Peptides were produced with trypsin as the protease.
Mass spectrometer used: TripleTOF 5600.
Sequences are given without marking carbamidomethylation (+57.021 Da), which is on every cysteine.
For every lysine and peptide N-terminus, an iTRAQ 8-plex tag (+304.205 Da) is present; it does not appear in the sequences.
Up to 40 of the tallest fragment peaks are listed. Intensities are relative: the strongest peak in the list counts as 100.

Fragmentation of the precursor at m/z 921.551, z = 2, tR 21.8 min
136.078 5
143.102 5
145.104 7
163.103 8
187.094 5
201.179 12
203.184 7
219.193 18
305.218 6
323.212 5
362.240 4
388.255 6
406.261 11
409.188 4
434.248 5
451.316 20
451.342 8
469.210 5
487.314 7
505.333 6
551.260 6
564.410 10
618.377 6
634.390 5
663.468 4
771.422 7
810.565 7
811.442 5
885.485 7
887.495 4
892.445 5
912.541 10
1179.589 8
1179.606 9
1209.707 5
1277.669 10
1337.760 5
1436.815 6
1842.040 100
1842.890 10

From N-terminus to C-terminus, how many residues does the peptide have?
10 residues.

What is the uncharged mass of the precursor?
It comes to 1841.087 Da, via (m/z − 1.00728) × 2.

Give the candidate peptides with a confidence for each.
TVEHNFFVIK
ID confidence: secure

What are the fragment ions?
- y1, 451.316
- y2, 564.410
- y3, 663.468
- y8, 1337.760
- y9, 1436.815
- b1, 406.261
- b2, 505.333
- b4, 771.422
- b5, 885.485
- b7, 1179.606
- b2-H2O, 487.314
- prec-H2O++, 912.541
- int(NFF), 409.188

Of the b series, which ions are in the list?
b1, b2, b4, b5 and b7.

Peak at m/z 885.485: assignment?
The peak at m/z 885.485 is b5: the first 5 residues (TVEHN), charge 1+.